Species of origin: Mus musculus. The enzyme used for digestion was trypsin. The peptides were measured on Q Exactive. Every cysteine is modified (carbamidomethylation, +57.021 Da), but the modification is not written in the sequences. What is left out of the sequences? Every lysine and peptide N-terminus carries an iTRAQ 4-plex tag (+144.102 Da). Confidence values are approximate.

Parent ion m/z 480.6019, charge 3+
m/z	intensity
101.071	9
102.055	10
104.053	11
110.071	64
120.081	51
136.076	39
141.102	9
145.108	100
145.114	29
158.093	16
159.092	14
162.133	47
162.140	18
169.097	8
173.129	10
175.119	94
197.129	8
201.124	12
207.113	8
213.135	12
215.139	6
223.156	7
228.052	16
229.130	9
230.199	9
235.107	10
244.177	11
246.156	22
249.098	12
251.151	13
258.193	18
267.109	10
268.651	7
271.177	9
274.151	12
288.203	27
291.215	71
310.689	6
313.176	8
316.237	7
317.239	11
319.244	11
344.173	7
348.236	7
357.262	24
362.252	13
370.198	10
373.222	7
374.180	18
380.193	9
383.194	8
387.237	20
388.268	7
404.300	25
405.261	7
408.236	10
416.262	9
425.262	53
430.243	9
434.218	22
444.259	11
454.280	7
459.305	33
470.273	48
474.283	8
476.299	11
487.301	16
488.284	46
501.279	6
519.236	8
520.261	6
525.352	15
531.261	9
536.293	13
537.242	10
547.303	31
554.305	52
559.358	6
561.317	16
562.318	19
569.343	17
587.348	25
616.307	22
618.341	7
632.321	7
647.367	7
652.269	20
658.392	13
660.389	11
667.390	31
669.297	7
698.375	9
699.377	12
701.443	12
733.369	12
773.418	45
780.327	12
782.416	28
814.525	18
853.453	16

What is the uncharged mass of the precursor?
M = (m/z − 1.00728) × 3 = 1438.784 Da.

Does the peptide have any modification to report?
No modification to report.

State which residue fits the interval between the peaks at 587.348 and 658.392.
gap=71.044; residue=alanine (A); residue mass=71.037

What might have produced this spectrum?
- LETVADIEHLR, 99%

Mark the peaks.
  102.055 imm. E
  110.071 imm. H
  145.108 tag ion
  158.093 y1-NH3
  175.119 y1
  213.135 y3^2
  230.199 a1
  258.193 b1
  268.651 y4-H2O^2
  271.177 y2-NH3
  288.203 y2
  380.193 internal-IEH
  383.194 y6-NH3^2
  387.237 b2
  408.236 y3-NH3
  425.262 y3
  470.273 b3-H2O
  488.284 b3
  536.293 y4-H2O
  554.305 y4
  559.358 a4
  569.343 b4-H2O
  587.348 b4
  658.392 b5
  667.390 y5
  773.418 b6
  782.416 y6
  853.453 y7

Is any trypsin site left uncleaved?
None.

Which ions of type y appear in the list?
y1, y2, y3, y4, y5, y6 and y7.

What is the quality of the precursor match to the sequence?
Against the calculated m/z of 480.6040, the error is -4.4 ppm.